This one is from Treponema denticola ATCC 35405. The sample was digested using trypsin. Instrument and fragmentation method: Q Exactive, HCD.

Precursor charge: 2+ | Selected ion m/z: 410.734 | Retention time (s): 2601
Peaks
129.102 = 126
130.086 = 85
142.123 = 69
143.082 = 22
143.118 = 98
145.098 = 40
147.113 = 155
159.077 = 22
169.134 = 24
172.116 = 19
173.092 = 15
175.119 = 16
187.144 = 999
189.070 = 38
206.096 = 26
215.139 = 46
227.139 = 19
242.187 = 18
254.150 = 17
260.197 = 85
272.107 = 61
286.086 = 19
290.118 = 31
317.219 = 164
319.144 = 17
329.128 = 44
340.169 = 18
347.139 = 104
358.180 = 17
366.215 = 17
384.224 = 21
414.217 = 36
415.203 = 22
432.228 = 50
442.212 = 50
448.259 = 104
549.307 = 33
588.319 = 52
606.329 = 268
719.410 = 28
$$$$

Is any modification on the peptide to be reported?
None to report.

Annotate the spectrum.
y1 at 147.113, y2 at 260.197, y3 at 317.219, y4 at 448.259, y5 at 549.307, y6 at 606.329, y7 at 719.410, b2 at 215.139, y1-H2O at 129.102, y1-NH3 at 130.086, y2-H2O at 242.187, y6-H2O at 588.319, b3-H2O at 254.150, a2 at 187.144, internal GT at 159.077, internal MG at 189.070, internal GTM-H2O at 272.107, internal GTM at 290.118, internal GTMG at 347.139

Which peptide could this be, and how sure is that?
TLGTMGLK (confidence 0.99)

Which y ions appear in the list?
y1, y2, y3, y4, y5, y6 and y7.

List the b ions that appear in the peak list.
b2.

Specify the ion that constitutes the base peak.
Peak m/z 187.144 -> a2: the first 2 residues (TL), charge 1+, minus CO.

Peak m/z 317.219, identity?
m/z 317.219 is due to y3, that is, the last 3 residues (GLK), charge 1+.